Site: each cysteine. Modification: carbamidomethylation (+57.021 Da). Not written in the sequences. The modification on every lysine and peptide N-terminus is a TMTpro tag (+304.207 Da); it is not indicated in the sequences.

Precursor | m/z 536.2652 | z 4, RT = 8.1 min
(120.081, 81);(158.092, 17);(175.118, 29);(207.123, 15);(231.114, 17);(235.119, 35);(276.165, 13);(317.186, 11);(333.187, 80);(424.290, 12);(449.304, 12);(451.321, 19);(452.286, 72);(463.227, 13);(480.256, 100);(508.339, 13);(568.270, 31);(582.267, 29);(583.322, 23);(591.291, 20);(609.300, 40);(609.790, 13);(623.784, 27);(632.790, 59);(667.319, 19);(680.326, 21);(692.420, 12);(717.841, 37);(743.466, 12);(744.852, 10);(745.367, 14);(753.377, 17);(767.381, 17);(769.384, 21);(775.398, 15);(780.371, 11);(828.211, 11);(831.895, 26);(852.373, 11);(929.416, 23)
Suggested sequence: FMADCPHTIGVEFGTR
Conf.: high
Mods: only the fixed ones; Calculated mass: 2141.0359 Da; Precursor error: -1.9 ppm; Intensity explained: 79%; Taxon: Homo sapiens; Precursor neutral mass: 2141.032 Da; Order not fixed by the main ion series: P6-H7, I9-G10
Fragment annotation: 175.118: y1 | 276.165: y2 | 333.187: y3 | 480.256: y4 | 609.300: y5 | 744.852: y13++ | 780.371: y14++ | 452.286: b1 | 583.322: b2 | 769.384: b4 | 929.416: b5 | 582.267: b7++ | 632.790: b8++ | 717.841: b10++ | 767.381: b11++ | 831.895: b12++ | 158.092: y1-NH3 | 463.227: y4-NH3 | 591.291: y5-H2O | 623.784: b8-H2O++ | 680.326: b9-H2O++ | 424.290: a1 | 207.123: int(PH-CO) | 235.119: int(PH) | 120.081: imm. F

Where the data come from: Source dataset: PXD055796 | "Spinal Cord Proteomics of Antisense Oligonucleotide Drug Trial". This sample is of Homo sapiens origin. Sample details: run type: fraction series; material: spinal cord tissue; extract: high-pH reversed-phase peptide fraction; fraction: 87. Enzyme: trypsin. Precursors were fragmented using HCD; instrument: Orbitrap Astral.